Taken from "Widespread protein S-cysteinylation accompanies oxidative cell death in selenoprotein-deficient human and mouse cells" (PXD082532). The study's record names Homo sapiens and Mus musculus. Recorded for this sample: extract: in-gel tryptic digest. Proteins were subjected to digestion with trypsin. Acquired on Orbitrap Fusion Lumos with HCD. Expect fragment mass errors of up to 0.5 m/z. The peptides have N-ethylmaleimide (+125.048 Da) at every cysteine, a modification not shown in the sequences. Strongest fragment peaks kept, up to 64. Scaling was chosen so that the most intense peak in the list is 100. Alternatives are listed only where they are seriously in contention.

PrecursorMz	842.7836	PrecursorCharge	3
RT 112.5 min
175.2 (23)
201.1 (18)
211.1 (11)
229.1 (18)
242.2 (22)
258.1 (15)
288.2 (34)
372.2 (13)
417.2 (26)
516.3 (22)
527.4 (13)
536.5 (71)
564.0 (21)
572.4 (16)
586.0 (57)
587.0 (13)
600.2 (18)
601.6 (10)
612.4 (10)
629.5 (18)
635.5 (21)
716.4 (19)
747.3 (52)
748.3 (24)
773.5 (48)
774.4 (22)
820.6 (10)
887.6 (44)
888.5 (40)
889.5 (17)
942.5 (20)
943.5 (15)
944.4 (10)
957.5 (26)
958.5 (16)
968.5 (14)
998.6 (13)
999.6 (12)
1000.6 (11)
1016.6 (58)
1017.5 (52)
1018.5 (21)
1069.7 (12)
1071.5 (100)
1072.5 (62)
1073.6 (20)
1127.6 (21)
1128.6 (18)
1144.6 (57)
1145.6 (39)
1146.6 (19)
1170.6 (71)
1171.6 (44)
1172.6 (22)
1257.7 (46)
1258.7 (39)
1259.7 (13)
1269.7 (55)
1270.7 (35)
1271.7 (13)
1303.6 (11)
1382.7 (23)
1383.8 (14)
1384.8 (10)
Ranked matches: {"(ac)-SVYAHFPINVVIQENGSLVEIR": "30%"}
Neutral mass: 2525.329 Da
Interpreted peaks: 175.2 is y1 | 201.1 is a2 | 211.1 is b2-H2O | 229.1 is b2 | 288.2 is y2 | 417.2 is y3 | 516.3 is y4 | 536.5 is b9++ | 586.0 is b10++ | 600.2 is b5 | 612.4 is y5-NH3 | 629.5 is y5 or y11++ | 635.5 is b11++ | 716.4 is y6 | 747.3 is b6 | 748.3 is b6 isotope | 773.5 is y7 | 774.4 is y7 isotope | 820.6 is b14++ | 887.6 is y8 | 957.5 is b8 | 958.5 is b8 isotope | 998.6 is y9-H2O | 1016.6 is y9 | 1071.5 is b9 | 1072.5 is b9 isotope | 1127.6 is y10-NH3 | 1128.6 is y10-NH3 isotope | 1144.6 is y10 | 1145.6 is y10 isotope | 1170.6 is b10 | 1171.6 is b10 isotope | 1257.7 is y11 | 1258.7 is y11 isotope | 1269.7 is b11 | 1270.7 is b11 isotope | 1382.7 is b12 | 1383.8 is b12 isotope